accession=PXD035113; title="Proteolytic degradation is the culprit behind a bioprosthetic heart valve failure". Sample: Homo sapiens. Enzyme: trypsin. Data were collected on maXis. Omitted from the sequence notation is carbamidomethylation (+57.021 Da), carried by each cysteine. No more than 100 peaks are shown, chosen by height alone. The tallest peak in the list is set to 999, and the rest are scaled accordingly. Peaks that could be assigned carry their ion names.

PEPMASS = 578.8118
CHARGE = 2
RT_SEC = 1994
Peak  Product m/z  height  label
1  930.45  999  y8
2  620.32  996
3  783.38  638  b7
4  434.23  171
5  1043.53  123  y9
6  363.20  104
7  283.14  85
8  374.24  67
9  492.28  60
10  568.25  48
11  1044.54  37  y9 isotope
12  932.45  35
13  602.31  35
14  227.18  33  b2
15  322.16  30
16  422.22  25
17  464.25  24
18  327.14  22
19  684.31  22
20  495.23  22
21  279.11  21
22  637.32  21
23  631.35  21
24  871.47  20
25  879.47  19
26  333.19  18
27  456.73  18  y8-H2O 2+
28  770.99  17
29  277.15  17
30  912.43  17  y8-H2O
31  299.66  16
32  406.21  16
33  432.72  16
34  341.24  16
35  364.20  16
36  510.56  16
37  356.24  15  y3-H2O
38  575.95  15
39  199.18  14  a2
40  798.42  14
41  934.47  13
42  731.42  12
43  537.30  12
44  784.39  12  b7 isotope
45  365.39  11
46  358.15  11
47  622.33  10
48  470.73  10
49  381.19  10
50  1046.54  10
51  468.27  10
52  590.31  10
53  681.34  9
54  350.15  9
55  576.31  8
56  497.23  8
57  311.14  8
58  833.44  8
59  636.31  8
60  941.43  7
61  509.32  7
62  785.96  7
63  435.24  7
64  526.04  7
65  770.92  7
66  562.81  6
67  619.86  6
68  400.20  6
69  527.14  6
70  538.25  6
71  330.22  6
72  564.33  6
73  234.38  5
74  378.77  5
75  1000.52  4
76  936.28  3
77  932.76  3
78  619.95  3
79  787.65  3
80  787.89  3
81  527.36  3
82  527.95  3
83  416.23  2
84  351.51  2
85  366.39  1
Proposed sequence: ILDSPCPKAR, moderate, 70%; else something else, very low, 30%
Neutral mass: 1155.609 Da